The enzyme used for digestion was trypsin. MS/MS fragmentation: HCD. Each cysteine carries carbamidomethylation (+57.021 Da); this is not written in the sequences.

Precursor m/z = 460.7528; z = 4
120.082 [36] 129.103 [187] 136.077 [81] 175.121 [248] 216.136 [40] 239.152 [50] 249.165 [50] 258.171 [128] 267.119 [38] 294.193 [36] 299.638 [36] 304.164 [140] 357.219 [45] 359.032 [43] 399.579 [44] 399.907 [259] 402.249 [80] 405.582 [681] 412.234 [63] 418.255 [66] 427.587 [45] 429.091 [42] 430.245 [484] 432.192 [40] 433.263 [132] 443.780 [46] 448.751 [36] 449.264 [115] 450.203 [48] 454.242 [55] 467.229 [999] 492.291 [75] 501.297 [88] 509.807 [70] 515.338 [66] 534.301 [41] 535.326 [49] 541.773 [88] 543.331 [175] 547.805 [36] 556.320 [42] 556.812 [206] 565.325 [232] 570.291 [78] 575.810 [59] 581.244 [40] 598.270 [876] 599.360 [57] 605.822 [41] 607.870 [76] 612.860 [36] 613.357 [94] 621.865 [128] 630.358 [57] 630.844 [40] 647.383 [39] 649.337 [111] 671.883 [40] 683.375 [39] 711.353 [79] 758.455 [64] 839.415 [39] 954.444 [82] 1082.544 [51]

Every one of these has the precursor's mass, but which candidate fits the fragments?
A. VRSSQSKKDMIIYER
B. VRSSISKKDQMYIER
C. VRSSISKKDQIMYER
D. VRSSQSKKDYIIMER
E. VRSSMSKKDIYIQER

The answer is C. Tally of matched b and y ions: 5 for A, 17 for B, 20 for C, 3 for D and 3 for E.

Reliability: 99%
Explained peaks: [(467.229, "y3"), (598.270, "y4"), (430.245, "b4"), (175.121, "y1"), (565.325, "b10 2+"), (556.812, "b10-NH3 2+"), (543.331, "b5"), (304.164, "y2"), (621.865, "b11 2+"), (649.337, "y10 2+"), (613.357, "b11-NH3 2+"), (501.297, "b9 2+"), (541.773, "y8 2+"), (954.444, "y7"), (136.077, "immonium Y"), (402.249, "a4"), (711.353, "y5"), (492.291, "b9-H2O 2+"), (515.338, "a5"), (758.455, "b7"), (412.234, "b4-H2O"), (630.358, "b6"), (1082.544, "y8"), (239.152, "b2-NH3"), (450.203, "y3-NH3"), (443.780, "b8 2+"), (556.320, "b10-H2O 2+"), (605.822, "y9 2+"), (581.244, "y4-NH3"), (216.136, "int(SK)"), (839.415, "y6"), (120.082, "b2-NH3 2+"), (612.860, "b11-H2O 2+"), (299.638, "y4 2+")]